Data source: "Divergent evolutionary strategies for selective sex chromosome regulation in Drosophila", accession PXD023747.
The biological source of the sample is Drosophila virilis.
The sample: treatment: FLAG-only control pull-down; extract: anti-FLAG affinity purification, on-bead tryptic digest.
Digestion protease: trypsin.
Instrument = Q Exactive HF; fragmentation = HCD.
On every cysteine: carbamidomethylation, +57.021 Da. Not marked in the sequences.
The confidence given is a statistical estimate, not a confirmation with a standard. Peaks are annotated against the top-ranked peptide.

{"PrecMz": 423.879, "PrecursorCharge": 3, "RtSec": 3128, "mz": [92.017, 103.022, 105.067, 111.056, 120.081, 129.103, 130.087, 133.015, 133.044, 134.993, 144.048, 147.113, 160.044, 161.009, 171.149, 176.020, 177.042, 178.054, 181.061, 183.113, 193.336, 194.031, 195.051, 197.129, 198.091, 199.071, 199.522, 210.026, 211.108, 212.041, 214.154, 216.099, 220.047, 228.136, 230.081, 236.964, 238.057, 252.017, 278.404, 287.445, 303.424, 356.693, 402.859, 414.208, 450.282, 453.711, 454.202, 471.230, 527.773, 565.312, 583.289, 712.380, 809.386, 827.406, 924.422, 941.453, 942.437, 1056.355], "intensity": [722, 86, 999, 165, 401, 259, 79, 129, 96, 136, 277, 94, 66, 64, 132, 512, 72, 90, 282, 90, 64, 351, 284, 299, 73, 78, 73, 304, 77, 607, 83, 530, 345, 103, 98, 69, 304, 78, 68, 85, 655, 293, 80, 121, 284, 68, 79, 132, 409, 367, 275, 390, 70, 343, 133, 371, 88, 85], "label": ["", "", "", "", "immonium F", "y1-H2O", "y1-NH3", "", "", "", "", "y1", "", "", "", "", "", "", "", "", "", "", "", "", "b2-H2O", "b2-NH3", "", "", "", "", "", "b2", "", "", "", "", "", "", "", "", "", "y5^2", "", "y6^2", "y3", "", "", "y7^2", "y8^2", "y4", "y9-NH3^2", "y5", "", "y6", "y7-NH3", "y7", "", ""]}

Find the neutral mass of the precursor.
(m/z − 1.00728) × 3 = 1268.615 Da.

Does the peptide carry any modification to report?
No modifications to list.

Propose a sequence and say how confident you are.
SQLNDFDRFK - near certain